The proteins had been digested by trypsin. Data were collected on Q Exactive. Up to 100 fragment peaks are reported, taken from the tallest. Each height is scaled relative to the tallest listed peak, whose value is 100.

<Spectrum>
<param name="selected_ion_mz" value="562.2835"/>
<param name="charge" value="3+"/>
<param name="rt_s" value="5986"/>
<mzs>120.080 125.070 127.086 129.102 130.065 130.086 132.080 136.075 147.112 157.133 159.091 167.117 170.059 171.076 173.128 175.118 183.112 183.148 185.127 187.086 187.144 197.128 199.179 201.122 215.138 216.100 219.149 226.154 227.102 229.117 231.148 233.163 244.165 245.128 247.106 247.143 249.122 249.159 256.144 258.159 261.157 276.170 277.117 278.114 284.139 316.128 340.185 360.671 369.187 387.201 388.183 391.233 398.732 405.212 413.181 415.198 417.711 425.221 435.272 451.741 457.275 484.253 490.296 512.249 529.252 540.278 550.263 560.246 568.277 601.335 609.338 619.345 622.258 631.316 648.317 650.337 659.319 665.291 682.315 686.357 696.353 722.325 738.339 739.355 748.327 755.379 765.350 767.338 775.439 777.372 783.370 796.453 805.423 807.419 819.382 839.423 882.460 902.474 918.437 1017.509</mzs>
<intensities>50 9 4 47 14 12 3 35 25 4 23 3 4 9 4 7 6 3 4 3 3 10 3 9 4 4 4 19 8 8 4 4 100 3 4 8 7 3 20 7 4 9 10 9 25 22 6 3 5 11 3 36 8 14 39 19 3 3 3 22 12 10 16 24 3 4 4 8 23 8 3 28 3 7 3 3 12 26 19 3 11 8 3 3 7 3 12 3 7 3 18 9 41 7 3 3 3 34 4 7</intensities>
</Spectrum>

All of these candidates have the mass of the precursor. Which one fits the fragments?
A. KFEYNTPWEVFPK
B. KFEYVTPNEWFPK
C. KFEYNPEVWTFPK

Answer: A (KFEYNTPWEVFPK). The b and y ions that match come to 13 for A, 6 for B and 7 for C.

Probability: 0.99
Peak annotations:
- 120.080: imm(F)
- 129.102: y(1)-H2O
- 130.086: y(1)-NH3
- 136.075: imm(Y)
- 147.112: y(1)
- 159.091: imm(W)
- 201.122: EV-CO internal
- 219.149: VF-CO internal
- 226.154: y(2)-H2O
- 229.117: EV internal
- 244.165: y(2)
- 245.128: FP internal
- 247.143: VF internal
- 249.122: FE-CO internal
- 256.144: PW-CO internal
- 258.159: b(2)-H2O
- 276.170: b(2)
- 277.117: FE internal
- 278.114: YN internal
- 284.139: PW internal
- 316.128: WE internal
- 387.201: b(3)-H2O
- 388.183: b(3)-NH3
- 391.233: y(3)
- 405.212: b(3)
- 413.181: PWE internal
- 415.198: WEV internal
- 451.741: y(7)^2+
- 490.296: y(4)
- 512.249: PWEV internal
- 540.278: a(4)
- 550.263: b(4)-H2O
- 568.277: b(4)
- 601.335: y(5)-H2O
- 619.345: y(5)
- 659.319: PWEVF internal
- 665.291: b(5)-NH3
- 682.315: b(5)
- 765.350: b(6)-H2O
- 783.370: b(6)
- 805.423: y(6)
- 902.474: y(7)